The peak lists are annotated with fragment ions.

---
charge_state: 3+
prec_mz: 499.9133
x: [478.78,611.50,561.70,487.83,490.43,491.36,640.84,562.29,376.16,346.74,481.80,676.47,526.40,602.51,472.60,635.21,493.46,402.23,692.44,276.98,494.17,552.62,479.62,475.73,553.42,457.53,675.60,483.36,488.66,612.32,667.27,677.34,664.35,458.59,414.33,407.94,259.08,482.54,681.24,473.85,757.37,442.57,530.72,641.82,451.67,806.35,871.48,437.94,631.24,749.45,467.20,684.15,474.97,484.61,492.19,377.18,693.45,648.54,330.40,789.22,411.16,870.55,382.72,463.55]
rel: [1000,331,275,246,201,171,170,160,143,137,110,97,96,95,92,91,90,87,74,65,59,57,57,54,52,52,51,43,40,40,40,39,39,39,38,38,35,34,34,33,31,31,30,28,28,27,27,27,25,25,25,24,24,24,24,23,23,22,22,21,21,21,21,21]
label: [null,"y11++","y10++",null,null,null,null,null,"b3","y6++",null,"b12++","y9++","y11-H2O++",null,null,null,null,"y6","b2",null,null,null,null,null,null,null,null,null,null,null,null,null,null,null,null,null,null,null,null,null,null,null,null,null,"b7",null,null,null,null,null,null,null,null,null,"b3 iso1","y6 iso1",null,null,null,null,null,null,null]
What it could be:
1. M[Oxidation]EVATEEPHTPIK (99%)
Formula: C64H104N16O23S
Precursor error: -0.0 ppm
Share of listed intensity explained: 27%
Bonds covered: 5 of 12
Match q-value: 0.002
Protein's organism: Ceratopteris richardii

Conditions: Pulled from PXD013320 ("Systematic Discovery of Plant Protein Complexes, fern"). The origin of the sample is Ceratopteris richardii. Sample conditions: run type: fraction series; material: frond extract; extract: native extract, size exclusion chromatography. Digestion: trypsin. MS used: Orbitrap Fusion. Expect fragment mass errors of up to 0.5 m/z.